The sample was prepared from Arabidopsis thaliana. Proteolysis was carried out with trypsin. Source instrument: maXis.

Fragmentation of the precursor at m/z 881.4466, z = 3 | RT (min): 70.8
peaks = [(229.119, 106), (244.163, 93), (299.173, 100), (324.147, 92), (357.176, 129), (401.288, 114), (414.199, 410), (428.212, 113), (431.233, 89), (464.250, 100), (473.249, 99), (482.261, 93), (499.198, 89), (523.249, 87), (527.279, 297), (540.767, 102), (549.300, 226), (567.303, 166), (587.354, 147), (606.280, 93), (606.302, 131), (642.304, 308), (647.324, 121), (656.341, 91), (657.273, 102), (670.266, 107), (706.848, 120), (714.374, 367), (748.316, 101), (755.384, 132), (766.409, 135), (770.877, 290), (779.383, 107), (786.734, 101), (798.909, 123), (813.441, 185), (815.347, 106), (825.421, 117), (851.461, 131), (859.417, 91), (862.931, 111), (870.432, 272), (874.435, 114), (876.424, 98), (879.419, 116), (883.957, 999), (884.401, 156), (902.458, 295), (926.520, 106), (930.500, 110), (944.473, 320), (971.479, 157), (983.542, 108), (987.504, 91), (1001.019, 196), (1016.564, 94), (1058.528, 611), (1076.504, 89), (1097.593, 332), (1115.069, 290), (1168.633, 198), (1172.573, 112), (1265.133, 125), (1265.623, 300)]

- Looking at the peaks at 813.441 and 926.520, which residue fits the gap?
  Subtraction gives 113.079, which matches the residue mass of leucine or isoleucine (L/I) (113.084).

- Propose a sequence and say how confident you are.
    IGQDLDLFSIQDEAGGGLVFWHPK (99%)

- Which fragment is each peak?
  DL internal = 229.12 | y2 = 244.16 | b3 = 299.17 | WH internal = 324.15 | QDL internal = 357.18 | b4 = 414.20 | b5 = 527.28 | y10++ = 549.30 | y4 = 567.30 | b6 = 642.30 | y13++ = 706.85 | y5 = 714.37 | b7 = 755.38 | y14++ = 770.88 | y6 = 813.44 | b8 = 902.46 | y7 = 926.52 | y17++ = 944.47 | b9-H2O = 971.48 | y8 = 983.54 | y18++ = 1001.02 | y19++ = 1058.53 | y10 = 1097.59 | y20++ = 1115.07 | y11 = 1168.63 | y21++ = 1172.57 | y23++ = 1265.13

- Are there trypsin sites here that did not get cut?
  Zero.

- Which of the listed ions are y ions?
  y2, y4, y5, y6, y7, y8, y10, y11, y13, y14, y17, y18, y19, y20, y21 and y23.

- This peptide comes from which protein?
  Threonine--tRNA ligase, chloroplastic/mitochondrial 2 (EMB2761, F4IFC5), residues 258 to 281; it is shared, with other genes numbering 4.

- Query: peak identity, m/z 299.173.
  At m/z 299.173 the ion is b3, which denotes the first 3 residues (IGQ), charge 1+.